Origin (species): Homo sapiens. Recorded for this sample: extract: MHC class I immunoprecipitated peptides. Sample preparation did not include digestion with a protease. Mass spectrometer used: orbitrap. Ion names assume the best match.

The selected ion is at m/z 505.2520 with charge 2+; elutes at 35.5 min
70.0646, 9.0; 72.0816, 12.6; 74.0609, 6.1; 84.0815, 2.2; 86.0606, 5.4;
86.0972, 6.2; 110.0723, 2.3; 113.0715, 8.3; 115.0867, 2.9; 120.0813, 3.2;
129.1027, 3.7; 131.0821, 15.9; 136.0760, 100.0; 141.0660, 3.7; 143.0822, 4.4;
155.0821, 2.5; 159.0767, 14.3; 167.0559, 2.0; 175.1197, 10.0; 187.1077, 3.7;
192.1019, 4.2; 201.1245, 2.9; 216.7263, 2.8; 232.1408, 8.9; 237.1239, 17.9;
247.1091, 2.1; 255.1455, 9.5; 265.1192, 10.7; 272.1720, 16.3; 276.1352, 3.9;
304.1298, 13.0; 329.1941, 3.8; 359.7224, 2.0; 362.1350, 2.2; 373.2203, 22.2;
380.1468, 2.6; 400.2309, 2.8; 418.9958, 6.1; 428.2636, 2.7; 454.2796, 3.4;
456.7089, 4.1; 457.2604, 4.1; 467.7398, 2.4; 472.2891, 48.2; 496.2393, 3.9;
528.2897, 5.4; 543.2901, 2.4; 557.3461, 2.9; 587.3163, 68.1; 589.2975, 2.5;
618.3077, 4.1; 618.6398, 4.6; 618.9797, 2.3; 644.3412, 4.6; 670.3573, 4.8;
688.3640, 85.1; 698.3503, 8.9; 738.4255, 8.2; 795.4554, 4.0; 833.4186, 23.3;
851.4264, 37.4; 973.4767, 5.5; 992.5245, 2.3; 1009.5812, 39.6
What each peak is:
70.0646,imm(P)
72.0816,imm(V)
74.0609,imm(T)
131.0821,a2
136.0760,imm(Y)
141.0660,b2-H2O
159.0767,b2
175.1197,y1
201.1245,internal-VT
237.1239,internal-TY-CO
247.1091,internal-TY-H2O
255.1455,y2-NH3
265.1192,internal-TY
272.1720,y2
304.1298,b3-H2O
362.1350,internal-YTD-H2O
373.2203,y3
380.1468,internal-YTD
454.2796,y4-H2O
467.7398,y8-H2O^2+
472.2891,y4
587.3163,y5
670.3573,y6-H2O
688.3640,y6
833.4186,y7-H2O
851.4264,y7
Sequence: GTYTDVTPR
Match probability: 0.99
Molecular formula: C43H68N12O16
Calculated monoisotopic mass: 1008.4876 Da
Explained intensity: 74%
Bonds covered: 7 of 8
Protein match: StAR-related lipid transfer protein 7, mitochondrial (STARD7, Q9NQZ5)
Order not fixed by the main ion series: G1-T2